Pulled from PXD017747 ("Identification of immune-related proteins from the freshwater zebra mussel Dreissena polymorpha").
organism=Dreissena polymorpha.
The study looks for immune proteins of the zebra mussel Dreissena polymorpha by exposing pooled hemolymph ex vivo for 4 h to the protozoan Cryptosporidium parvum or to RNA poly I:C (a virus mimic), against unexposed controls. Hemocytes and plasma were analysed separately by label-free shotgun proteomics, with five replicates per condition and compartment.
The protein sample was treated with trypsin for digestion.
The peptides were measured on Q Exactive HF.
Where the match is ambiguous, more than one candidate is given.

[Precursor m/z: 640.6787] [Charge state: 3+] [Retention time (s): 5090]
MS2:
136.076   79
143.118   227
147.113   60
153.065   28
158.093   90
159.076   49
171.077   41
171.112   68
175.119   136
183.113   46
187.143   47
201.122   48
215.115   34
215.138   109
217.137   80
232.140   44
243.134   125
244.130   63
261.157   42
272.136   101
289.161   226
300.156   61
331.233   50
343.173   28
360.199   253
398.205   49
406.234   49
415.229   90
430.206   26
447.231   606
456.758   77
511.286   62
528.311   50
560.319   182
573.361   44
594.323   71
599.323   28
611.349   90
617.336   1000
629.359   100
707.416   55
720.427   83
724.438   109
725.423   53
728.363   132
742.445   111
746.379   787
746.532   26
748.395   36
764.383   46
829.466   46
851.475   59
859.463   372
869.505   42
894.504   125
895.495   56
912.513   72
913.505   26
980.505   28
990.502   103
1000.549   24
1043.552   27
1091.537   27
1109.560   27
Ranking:
1. SGVK(+43.01)LTLSTMLEGLSAGGR - fairly high
Modified residues: carbamylation on K4
Intensity explained: 84%
Neutral mass: 1919.014 Da
Residues the ladder does not order: S1-V3, S8-T9
Fragment assignments: 143.118 [int. GL-CO]; 158.093 [y(1)-NH3]; 159.076 [int. SA]; 171.112 [int. GL]; 175.119 [y(1)]; 183.113 [int. LS-H2O]; 187.143 [int. LT-CO]; 201.122 [int. LS]; 215.115 [y(2)-NH3]; 215.138 [int. LT]; 232.140 [y(2)]; 243.134 [int. LE]; 244.130 [b(3)]; 272.136 [y(3)-NH3]; 289.161 [y(3)]; 300.156 [int. LEG]; 343.173 [y(4)-NH3]; 360.199 [y(4)]; 398.205 [b(4)-NH3]; 406.234 [b(8)-H2O^2]; 415.229 [b(4)]; 430.206 [y(5)-NH3]; 447.231 [y(5)]; 456.758 [b(9)-H2O^2]; 511.286 [b(5)-NH3]; 528.311 [b(5)]; 560.319 [y(6)]; 599.323 [y(7)-H2O]; 611.349 [b(6)-H2O]; 617.336 [y(7)]; 629.359 [b(6)]; 724.438 [b(7)-H2O]; 725.423 [b(7)-NH3]; 728.363 [y(8)-H2O]; 742.445 [b(7)]; 746.379 [y(8)]; 859.463 [y(9)]; 912.513 [b(9)-H2O]; 913.505 [b(9)-NH3]; 990.502 [y(10)]; 1043.552 [b(10)-H2O]